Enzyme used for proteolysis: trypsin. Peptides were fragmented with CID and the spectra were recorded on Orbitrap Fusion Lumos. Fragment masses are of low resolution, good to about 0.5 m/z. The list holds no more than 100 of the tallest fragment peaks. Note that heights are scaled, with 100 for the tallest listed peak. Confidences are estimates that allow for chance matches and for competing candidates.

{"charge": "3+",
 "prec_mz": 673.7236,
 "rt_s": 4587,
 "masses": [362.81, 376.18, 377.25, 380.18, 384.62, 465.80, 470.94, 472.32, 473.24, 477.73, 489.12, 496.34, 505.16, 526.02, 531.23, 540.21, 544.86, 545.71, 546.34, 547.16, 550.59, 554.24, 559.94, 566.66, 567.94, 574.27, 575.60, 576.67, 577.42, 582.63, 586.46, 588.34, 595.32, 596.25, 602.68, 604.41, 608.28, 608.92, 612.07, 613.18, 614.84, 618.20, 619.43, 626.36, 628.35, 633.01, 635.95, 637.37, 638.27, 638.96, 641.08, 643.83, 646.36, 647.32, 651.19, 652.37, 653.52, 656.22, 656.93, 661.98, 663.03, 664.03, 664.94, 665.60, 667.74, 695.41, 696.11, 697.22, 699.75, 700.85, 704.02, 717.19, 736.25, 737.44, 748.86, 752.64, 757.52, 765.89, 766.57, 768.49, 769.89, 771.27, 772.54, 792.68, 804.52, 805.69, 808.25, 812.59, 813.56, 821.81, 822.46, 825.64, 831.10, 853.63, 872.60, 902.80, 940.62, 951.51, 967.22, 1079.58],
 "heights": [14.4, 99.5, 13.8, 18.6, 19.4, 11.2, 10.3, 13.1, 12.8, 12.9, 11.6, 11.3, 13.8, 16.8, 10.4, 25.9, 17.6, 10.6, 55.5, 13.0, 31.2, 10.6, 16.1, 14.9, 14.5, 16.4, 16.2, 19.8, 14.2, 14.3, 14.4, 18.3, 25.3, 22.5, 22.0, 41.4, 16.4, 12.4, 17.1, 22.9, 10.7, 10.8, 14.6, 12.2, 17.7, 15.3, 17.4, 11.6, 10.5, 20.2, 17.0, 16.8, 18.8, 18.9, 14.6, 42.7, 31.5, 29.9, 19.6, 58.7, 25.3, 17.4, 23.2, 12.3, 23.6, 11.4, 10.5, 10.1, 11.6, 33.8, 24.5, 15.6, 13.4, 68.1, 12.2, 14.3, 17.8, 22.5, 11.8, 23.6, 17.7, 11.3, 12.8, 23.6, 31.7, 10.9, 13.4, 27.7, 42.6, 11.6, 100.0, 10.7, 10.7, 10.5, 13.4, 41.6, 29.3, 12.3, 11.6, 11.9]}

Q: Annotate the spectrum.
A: {"y1 +K(tmt)": 376.18, "y3 +GL": 546.34, "y5 +EE": 804.52, "y6 +M(ox)": 951.51, "y7 +Q": 1079.58, "y8++ +Q": 604.41, "b3 +IK(tmt)D": 586.46, "b5 +LL": 812.59, "b6 +Q": 940.62, "b6++": 470.94, "b10++": 737.44, "b12++ +GL": 822.46, "y2-NH3": 472.32, "b12-H2O++": 813.56, "b11++ or y11-H2O++": 765.89, "y1 M+1": 377.25, "y3 M+1": 547.16, "y5 M+1": 805.69}

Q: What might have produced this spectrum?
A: IK(tmt)DLLQQM(ox)EEGLK(tmt) - confident

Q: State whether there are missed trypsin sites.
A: Yes, 1; the enzyme did not cut after K2.

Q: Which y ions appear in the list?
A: y1, y3, y5, y6, y7 and y8.

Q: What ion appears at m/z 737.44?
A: At m/z 737.44: b10++, corresponding to the first 10 residues (IKDLLQQMEE), charge 2+.

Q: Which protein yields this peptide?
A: LanC-like protein 2 (LANCL2, Q9NS86), residues 81 to 93.